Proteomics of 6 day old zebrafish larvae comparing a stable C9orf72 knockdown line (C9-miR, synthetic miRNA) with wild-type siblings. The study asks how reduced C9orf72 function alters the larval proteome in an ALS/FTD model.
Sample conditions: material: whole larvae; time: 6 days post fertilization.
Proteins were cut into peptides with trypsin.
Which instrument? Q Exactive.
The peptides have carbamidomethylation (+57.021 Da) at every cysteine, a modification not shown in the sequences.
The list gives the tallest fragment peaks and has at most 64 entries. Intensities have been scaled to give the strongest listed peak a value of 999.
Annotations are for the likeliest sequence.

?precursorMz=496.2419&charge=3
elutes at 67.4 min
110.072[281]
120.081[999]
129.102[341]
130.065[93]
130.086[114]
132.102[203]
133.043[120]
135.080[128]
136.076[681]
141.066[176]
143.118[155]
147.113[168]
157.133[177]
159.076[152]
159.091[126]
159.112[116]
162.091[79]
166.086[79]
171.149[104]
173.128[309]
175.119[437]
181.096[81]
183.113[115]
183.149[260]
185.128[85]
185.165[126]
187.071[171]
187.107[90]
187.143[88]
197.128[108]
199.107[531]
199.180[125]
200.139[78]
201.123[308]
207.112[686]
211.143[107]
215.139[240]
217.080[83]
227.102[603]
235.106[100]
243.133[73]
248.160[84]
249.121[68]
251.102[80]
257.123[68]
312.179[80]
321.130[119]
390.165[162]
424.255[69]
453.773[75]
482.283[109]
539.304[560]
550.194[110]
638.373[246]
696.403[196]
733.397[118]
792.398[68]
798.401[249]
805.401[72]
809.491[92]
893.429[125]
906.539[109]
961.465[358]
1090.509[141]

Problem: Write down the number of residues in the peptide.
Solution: 13 amino acid residues.

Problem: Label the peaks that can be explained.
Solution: 175.119 is y1 +R, 312.179 is y2 +H, 482.283 is y4 +GL, 539.304 is y5 +G, 638.373 is y6 +V, 798.401 is y7 +C, 961.465 is y8 +Y, 1090.509 is y9 +E, 187.071 is b2 +AD, 159.076 is a2, 390.165 is int(PEY), 550.194 is int(PEYC), 110.072 is imm(H), 133.043 is imm(C(cam)), 136.076 is imm(Y)

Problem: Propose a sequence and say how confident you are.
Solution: ADIPEYCVGGLHR - 0.99